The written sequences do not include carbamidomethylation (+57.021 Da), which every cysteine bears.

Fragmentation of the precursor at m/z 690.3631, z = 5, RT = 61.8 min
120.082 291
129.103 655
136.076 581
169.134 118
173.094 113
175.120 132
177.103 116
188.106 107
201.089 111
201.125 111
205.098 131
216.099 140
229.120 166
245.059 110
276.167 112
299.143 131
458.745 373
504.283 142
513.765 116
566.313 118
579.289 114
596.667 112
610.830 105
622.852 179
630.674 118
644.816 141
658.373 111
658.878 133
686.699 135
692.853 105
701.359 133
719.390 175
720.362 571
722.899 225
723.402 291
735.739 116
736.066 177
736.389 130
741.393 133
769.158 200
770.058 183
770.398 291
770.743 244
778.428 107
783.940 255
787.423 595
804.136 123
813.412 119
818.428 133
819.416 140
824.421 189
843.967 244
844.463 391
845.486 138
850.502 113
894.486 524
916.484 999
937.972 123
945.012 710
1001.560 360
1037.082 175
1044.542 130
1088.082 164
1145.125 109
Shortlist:
- VKSLQADTTNTDTALTTLEEALAEKERTIER, probability 90%
Calculated mass: 3446.7740 Da | Error: +1.5 ppm | Intensity explained: 34% | Bond coverage: 12 of 30 | From protein: ELKS/Rab6-interacting/CAST family member 1 (ERC1, Q8IUD2) | Measured neutral mass: 3446.779 Da
Peak assignments:
945.012,y16++
787.423,y13++
894.486,y15++
844.463,y14++ isotope
1001.560,y17++
723.402,y12++ isotope
843.967,y14++
722.899,y12++
622.852,y10++
1037.082,y18++
658.878,y11++ isotope
175.120,y1
937.972,b18++
566.313,y9++
596.667,y15+++
658.373,y11++
1145.125,y20++
778.428,y13-H2O++

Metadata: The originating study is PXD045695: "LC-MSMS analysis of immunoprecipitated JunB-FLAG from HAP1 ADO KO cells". The analysed material came from Homo sapiens. Sample details: strain: HAP1; material: cells; genotype: ADO knockout, transfected with JUNB-FLAG plasmid; health: chronic myelogenous leukemia derived cell line; treatment: non-targeting control siRNA; dose: 25 nM siRNA; medium: IMDM; extract: JUNB-FLAG immunoprecipitation (Flag-Trap), Arg-C digest. The instrument in this experiment was Orbitrap Eclipse; ions were fragmented by HCD.